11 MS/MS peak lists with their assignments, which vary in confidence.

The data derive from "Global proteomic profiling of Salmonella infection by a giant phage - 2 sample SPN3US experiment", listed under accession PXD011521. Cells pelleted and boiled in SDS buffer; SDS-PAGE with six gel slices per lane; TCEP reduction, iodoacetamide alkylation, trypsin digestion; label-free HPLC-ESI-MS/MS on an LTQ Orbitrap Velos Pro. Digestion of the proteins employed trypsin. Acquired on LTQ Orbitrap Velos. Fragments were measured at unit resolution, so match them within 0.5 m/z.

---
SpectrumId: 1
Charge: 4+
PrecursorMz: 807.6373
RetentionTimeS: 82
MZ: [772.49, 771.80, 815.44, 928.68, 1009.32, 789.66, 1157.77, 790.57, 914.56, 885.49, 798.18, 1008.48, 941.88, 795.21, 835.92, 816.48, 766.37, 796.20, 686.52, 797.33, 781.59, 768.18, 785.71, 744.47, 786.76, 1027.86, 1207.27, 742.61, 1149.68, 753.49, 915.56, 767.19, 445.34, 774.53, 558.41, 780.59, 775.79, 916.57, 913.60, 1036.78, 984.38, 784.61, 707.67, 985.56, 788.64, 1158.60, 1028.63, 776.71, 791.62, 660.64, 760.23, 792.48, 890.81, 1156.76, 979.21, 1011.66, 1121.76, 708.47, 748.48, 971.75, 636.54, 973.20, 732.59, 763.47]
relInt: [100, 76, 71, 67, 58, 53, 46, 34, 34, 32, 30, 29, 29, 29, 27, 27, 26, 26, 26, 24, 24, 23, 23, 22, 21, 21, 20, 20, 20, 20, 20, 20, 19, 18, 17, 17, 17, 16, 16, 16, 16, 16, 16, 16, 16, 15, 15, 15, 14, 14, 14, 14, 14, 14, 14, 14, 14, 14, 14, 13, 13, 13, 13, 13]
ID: no reliable match
Neutral mass: 3226.520 Da

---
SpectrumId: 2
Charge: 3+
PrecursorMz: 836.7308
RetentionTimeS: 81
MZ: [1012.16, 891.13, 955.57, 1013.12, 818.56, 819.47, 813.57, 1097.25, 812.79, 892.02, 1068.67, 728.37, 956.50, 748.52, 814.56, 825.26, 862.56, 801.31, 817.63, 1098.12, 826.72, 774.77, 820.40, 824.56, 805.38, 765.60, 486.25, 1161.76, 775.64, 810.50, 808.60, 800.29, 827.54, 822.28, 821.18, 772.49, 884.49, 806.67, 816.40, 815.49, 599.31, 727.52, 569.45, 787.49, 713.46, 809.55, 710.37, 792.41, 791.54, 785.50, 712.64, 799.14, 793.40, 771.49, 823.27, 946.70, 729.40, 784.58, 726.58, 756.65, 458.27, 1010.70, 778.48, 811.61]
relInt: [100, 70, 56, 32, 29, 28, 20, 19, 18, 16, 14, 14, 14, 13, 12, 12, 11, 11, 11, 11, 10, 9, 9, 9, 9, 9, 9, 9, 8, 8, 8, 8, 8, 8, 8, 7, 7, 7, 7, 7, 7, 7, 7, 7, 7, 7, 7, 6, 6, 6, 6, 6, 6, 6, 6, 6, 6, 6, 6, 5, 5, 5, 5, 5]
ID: GEEGILEGVEASVTTFRN[Deamidated]DVDNR
Match confidence: 45%
Alternatives: GEEGILEGVEASVTTFRNDVDN[Deamidated]R (prob. 45%)
Neutral mass: 2507.171 Da
Fragment assignments for the first candidate:
* 486.25 = b5
* 599.31 = b6
* 710.37 = b7-H2O
* 728.37 = b7
* 729.40 = b7 isotope
* 748.52 = y13²⁺
* 785.50 = b8
* 810.50 = b16²⁺
* 812.79 = y14²⁺
* 862.56 = y15²⁺
* 884.49 = b9
* 891.13 = y16²⁺
* 955.57 = y17²⁺
* 1012.16 = y18²⁺
* 1068.67 = y19²⁺
* 1097.25 = y20²⁺
* 1161.76 = y21²⁺

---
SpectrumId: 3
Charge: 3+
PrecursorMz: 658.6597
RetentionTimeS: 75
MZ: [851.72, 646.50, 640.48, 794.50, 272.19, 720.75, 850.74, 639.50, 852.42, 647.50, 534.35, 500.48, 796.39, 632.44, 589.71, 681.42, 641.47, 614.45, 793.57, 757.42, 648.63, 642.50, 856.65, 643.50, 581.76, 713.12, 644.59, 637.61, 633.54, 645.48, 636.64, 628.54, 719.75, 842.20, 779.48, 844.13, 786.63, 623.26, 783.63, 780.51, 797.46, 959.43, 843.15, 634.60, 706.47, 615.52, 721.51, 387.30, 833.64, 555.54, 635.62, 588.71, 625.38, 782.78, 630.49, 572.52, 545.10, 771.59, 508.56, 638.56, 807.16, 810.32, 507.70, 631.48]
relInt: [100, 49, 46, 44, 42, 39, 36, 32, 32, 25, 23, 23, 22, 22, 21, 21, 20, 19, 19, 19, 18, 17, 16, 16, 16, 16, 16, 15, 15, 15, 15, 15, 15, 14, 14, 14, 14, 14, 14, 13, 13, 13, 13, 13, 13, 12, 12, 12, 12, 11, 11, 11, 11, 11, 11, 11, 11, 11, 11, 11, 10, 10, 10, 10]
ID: no confident match
Neutral mass: 1972.957 Da

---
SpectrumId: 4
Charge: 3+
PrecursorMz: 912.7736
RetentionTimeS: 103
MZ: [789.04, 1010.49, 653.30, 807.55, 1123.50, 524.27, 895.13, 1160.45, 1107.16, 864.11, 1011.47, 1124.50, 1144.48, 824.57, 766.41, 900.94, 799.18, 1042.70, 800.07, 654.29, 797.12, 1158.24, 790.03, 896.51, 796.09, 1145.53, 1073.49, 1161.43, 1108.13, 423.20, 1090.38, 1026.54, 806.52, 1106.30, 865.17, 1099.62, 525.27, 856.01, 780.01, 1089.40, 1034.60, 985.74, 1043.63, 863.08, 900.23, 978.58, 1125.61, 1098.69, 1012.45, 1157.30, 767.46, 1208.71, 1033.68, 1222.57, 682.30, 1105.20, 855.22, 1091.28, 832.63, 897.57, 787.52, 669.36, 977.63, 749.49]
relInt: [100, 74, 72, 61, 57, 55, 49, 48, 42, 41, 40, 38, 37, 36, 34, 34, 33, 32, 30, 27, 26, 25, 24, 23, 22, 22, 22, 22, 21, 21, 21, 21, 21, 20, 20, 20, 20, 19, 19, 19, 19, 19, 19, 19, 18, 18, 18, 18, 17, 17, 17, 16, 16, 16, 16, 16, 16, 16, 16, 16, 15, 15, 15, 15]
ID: AH[Oxidation]YVLM[Oxidation]NVEAPQEVIDELETTFR
Match confidence: 55%
Alternatives: AHYVLM[Oxidation]NVEAP[Oxidation]QEVIDELETTFR (prob. 10%); other (prob. 35%)
Neutral mass: 2735.299 Da
Fragment assignments for the first candidate:
* 423.20 = y3
* 524.27 = y4
* 525.27 = y4 isotope
* 653.30 = y5
* 654.29 = y5 isotope
* 766.41 = y6
* 767.46 = y6 isotope
* 789.04 = y13²⁺
* 807.55 = b14²⁺
* 824.57 = y14²⁺
* 864.11 = b15²⁺
* 1010.49 = y8
* 1011.47 = y8 isotope
* 1042.70 = b18²⁺
* 1089.40 = b9
* 1107.16 = b19²⁺
* 1123.50 = y9
* 1124.50 = y9 isotope
* 1160.45 = b10
* 1161.43 = b10 isotope
* 1222.57 = y10

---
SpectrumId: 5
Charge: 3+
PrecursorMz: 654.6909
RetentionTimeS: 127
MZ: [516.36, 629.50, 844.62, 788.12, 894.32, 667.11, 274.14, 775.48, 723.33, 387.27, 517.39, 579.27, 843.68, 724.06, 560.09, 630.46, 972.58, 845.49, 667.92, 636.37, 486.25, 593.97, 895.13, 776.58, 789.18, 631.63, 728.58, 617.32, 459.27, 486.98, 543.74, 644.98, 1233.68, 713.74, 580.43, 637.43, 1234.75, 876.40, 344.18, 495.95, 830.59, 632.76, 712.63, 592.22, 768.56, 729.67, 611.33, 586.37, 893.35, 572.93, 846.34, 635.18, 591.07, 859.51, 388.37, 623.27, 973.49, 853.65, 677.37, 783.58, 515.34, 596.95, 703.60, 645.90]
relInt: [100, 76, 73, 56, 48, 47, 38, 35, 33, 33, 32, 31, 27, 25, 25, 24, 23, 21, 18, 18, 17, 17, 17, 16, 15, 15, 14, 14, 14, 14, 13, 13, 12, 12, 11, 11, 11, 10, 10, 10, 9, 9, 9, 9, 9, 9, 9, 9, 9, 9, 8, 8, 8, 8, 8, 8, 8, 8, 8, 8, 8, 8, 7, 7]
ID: not identified
Neutral mass: 1961.051 Da

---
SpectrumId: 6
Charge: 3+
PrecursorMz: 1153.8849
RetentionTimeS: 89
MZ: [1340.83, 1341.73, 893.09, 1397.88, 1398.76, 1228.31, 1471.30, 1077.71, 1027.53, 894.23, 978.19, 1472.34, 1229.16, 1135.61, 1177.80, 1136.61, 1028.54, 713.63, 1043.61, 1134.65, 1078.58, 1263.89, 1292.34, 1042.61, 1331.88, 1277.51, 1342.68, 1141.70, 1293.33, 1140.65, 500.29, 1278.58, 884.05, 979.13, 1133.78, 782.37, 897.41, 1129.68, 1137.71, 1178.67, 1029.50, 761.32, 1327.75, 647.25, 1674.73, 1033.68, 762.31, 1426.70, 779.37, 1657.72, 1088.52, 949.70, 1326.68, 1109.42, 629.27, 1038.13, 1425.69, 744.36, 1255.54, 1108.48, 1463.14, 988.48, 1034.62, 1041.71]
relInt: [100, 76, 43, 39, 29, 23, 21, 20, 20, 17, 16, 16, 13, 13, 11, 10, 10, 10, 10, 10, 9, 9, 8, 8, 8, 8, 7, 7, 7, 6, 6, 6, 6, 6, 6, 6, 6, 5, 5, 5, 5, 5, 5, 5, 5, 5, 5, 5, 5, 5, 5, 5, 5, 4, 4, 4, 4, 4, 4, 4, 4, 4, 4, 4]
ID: ETTWFNPGATSLAQGLPYVGLTEQDVNAAHDR picked at isotope +1
Match confidence: 85%
Alternatives: other (prob. 15%)
Intensity explained: 50% | Neutral mass: 3458.633 Da (M+1 peak) | Order taken from the database: E1-T3, S11-L12, A13-Q14, P17-V19, G20-L21, T22-Q24, V26-R32
Fragment assignments:
* 500.29 = b4-H2O
* 647.25 = b5-H2O
* 713.63 = y13²⁺
* 761.32 = b6-H2O
* 779.37 = b6
* 782.37 = y7
* 893.09 = y16²⁺
* 897.41 = y8
* 949.70 = y17²⁺
* 978.19 = y18²⁺
* 1043.61 = y29³⁺
* 1077.71 = y20²⁺
* 1088.52 = b10-NH3
* 1177.80 = y22²⁺
* 1228.31 = y23²⁺
* 1255.54 = y11
* 1263.89 = y24²⁺
* 1292.34 = y25²⁺
* 1331.88 = y26-H2O²⁺
* 1340.83 = y26²⁺
* 1397.88 = y27²⁺
* 1425.69 = y13
* 1426.70 = y13 isotope
* 1471.30 = y28²⁺
* 1674.73 = b16

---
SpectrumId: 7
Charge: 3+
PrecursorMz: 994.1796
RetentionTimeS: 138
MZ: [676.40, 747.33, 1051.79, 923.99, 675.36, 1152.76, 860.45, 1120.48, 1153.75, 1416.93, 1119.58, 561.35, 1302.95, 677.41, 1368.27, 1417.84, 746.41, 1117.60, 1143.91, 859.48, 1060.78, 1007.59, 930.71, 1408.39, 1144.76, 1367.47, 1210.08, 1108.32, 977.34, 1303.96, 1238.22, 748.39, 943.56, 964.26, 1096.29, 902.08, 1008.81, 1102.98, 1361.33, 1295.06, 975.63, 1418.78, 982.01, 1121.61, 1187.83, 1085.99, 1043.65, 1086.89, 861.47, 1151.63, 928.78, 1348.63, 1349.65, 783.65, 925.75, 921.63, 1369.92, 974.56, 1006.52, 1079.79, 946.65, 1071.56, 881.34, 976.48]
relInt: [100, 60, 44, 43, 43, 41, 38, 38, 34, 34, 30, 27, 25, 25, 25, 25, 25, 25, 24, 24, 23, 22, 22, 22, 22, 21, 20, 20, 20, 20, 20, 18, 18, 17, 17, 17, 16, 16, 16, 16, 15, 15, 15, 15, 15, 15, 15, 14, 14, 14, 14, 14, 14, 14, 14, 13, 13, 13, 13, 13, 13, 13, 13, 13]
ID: LEKLDIATGETIEFAEVLM[Oxidation]IANGEEVK picked at isotope +2
Match confidence: 65%
Alternatives: LEKLDIATGETIEFAEVLM[Oxidation]IAN[Deamidated]GEEVK picked at isotope +1 (prob. 35%)
Neutral mass: 2979.517 Da (M+2 peak)
Fragment assignments for the first candidate:
* 561.35 = y5
* 675.36 = y6
* 746.41 = y7
* 783.65 = y14²⁺
* 859.48 = y8
* 921.63 = b17-H2O²⁺
* 930.71 = b17²⁺
* 1006.52 = y9
* 1051.79 = b19-H2O²⁺
* 1060.78 = b19²⁺
* 1119.58 = y10
* 1152.76 = b21²⁺
* 1238.22 = b23²⁺
* 1302.95 = b24²⁺
* 1367.47 = b25²⁺
* 1416.93 = b26²⁺

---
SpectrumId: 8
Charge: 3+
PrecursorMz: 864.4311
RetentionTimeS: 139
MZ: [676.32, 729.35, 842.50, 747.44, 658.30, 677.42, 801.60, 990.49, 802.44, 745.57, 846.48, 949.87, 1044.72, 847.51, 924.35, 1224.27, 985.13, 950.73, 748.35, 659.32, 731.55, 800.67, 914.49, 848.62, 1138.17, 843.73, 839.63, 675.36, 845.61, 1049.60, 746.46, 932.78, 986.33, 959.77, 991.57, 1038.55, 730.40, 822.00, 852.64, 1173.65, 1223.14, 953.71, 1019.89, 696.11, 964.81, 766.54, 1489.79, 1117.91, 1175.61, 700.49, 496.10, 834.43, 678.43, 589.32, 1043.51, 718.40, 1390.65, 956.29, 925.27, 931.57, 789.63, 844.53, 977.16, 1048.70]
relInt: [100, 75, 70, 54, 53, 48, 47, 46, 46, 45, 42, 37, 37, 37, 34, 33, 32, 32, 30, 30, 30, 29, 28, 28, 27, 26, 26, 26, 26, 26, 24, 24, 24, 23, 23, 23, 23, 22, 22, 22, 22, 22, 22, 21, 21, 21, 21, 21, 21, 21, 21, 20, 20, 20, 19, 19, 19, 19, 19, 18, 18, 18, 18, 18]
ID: none found
Neutral mass: 2590.271 Da

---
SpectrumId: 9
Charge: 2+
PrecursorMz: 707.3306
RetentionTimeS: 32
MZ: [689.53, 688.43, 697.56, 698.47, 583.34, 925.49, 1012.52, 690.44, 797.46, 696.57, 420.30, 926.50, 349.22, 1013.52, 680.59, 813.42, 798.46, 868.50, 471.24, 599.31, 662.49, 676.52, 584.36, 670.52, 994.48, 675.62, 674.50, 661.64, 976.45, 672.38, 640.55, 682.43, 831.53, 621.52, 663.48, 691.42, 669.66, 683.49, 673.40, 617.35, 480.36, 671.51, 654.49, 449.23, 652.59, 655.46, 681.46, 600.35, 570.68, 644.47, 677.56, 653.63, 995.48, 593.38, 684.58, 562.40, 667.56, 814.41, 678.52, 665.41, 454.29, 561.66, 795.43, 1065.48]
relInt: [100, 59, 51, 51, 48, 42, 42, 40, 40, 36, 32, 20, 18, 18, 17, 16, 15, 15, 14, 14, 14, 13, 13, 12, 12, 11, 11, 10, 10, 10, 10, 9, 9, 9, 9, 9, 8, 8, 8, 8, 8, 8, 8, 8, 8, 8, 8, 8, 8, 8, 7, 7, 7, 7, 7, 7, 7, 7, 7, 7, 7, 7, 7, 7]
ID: N[Deamidated]GTQSGATLYASSR
Match confidence: 95%
Precursor error: -4.6 ppm | Intensity explained: 42% | Neutral mass: 1412.647 Da | Order taken from the database: N1-G2, T3-Q4, S12-R14
Fragment assignments:
* 349.22 = y3
* 420.30 = y4
* 454.29 = y9-H2O²⁺
* 471.24 = b5-H2O
* 583.34 = y5
* 584.36 = y5 isotope
* 599.31 = b7-H2O
* 617.35 = b7
* 621.52 = y12²⁺
* 696.57 = y6
* 797.46 = y7
* 798.46 = y7 isotope
* 813.42 = b9-H2O
* 831.53 = b9
* 868.50 = y8
* 925.49 = y9
* 926.50 = y9 isotope
* 976.45 = b10-H2O
* 994.48 = b10
* 1012.52 = y10
* 1013.52 = y10 isotope
* 1065.48 = b11

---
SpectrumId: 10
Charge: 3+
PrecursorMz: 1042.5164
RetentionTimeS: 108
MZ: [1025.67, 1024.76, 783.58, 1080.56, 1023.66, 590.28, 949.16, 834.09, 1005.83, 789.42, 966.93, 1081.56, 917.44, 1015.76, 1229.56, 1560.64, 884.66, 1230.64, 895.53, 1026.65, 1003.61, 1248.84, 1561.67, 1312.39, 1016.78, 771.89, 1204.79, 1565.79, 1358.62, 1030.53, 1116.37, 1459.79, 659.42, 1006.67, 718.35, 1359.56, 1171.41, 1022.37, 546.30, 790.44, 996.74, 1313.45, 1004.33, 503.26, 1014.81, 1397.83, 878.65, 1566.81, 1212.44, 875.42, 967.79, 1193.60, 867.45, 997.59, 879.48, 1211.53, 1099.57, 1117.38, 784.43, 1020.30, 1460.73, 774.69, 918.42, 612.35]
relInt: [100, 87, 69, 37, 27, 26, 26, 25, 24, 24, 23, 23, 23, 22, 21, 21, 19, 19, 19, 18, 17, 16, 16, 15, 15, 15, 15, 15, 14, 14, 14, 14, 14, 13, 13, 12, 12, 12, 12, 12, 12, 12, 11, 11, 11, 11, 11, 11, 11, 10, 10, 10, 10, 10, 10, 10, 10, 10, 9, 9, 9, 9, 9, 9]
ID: ELGSNEPFQ[Deamidated]LLETTPQFIYQAQSGLTGR
Match confidence: 65%
Alternatives: ELGSN[Deamidated]EPFQLLETTPQFIYQAQSGLTGR (prob. 20%); other (prob. 15%)
Neutral mass: 3124.527 Da
Fragment assignments for the first candidate:
* 503.26 = y5
* 590.28 = y6
* 718.35 = y7
* 771.89 = b14-H2O²⁺
* 783.58 = y14²⁺
* 789.42 = y8
* 790.44 = y8 isotope
* 834.09 = y15²⁺
* 884.66 = y16²⁺ or b16-H2O²⁺
* 917.44 = y9
* 918.42 = y9 isotope
* 949.16 = y17²⁺
* 966.93 = b17²⁺
* 1005.83 = y18²⁺
* 1023.66 = b18²⁺
* 1080.56 = y10
* 1081.56 = y10 isotope
* 1193.60 = y11
* 1204.79 = b21²⁺
* 1211.53 = b11-H2O
* 1229.56 = b11
* 1230.64 = b11 isotope
* 1248.84 = y22²⁺
* 1312.39 = b23²⁺
* 1358.62 = b12
* 1359.56 = b12 isotope
* 1459.79 = b13
* 1460.73 = b13 isotope
* 1560.64 = b14
* 1561.67 = b14 isotope
* 1565.79 = y14
* 1566.81 = y14 isotope

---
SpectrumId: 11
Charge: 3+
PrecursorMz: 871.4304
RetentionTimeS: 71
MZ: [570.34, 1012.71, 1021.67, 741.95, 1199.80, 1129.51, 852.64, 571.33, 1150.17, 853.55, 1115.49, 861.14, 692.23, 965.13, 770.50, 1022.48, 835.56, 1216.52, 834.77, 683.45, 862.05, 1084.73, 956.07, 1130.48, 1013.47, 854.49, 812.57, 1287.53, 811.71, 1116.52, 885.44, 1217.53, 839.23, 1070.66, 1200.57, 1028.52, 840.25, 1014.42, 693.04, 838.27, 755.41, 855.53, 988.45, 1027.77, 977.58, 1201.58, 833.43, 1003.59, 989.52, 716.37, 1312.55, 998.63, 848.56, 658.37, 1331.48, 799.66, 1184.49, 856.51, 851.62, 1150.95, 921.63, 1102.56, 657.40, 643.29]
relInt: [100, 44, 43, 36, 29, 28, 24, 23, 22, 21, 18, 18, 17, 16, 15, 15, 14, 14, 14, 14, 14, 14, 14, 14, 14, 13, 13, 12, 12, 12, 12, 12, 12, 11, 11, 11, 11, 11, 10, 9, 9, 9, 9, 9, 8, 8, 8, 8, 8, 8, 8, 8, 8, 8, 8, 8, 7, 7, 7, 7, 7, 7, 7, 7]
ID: NVVMITAQNHGFAVDEDSLPANLR picked at isotope +1
Match confidence: 90%
Intensity explained: 50% | Neutral mass: 2611.269 Da (M+1 peak) | Order taken from the database: N1-V2, I5-T6, A7-F12, P20-R24
Fragment assignments:
* 570.34 = y5
* 571.33 = y5 isotope
* 658.37 = b6
* 683.45 = y6
* 692.23 = b13²⁺
* 741.95 = b14²⁺
* 770.50 = y7
* 799.66 = b15²⁺
* 885.44 = y8
* 921.63 = b17²⁺
* 956.07 = b18-H2O²⁺
* 965.13 = b18²⁺
* 977.58 = y18²⁺
* 1012.71 = b19-H2O²⁺
* 1021.67 = b19²⁺
* 1084.73 = y20²⁺
* 1129.51 = y10
* 1130.48 = y10 isotope
* 1150.17 = y21²⁺
* 1199.80 = y22²⁺
* 1312.55 = b12